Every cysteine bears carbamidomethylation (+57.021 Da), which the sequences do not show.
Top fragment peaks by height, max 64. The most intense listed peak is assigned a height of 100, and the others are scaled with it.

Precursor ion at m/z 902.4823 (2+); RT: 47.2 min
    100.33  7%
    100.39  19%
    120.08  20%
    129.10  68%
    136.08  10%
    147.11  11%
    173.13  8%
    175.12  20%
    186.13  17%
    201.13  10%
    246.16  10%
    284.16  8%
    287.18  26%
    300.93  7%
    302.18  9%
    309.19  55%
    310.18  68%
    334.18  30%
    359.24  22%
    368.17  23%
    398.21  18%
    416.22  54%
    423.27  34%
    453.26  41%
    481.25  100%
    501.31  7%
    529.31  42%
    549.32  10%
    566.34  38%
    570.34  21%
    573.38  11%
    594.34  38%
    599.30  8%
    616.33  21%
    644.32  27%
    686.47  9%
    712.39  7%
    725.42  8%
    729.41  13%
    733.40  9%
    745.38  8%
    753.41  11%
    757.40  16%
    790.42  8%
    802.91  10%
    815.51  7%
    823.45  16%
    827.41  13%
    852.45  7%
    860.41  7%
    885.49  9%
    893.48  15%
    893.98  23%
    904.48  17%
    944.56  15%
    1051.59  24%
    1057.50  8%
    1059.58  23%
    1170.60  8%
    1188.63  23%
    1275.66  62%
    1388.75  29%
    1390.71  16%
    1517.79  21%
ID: TGKELSEDEELTILAR
How sure: 99%
PTMs: none; Error: +13.2 ppm; Bonds covered: 13 of 15; From protein: Aspartyl-tRNA amidotransferase (CKN69_09715, A0A2R7ZZX7); Taxon: Carnobacterium divergens; Neutral mass: 1802.950 Da; Residues the ladder does not order: T1-G2, T12-I13
Fragment matches:
- y1, 175.12
- y2, 246.16
- b3, 287.18
- y3, 359.24
- b4-H2O, 398.21
- b4, 416.22
- a5, 501.31
- b5, 529.31
- y5, 573.38
- b6, 616.33
- y6, 686.47
- b7, 745.38
- y7, 815.51
- y14^2+, 823.45
- b8, 860.41
- p-H2O^2+, 893.48
- p-NH3^2+, 893.98
- y8, 944.56
- y9, 1059.58
- y10, 1188.63
- y11, 1275.66
- y12, 1388.75
- y13, 1517.79

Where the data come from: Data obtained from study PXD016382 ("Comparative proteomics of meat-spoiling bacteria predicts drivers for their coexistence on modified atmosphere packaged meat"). Experimental condition: material: bacterial cells; medium: meat simulation medium; time: exponential growth phase. Cleavage enzyme: trypsin. The fragmentation method was HCD, and the measurements were made on Q Exactive HF-X.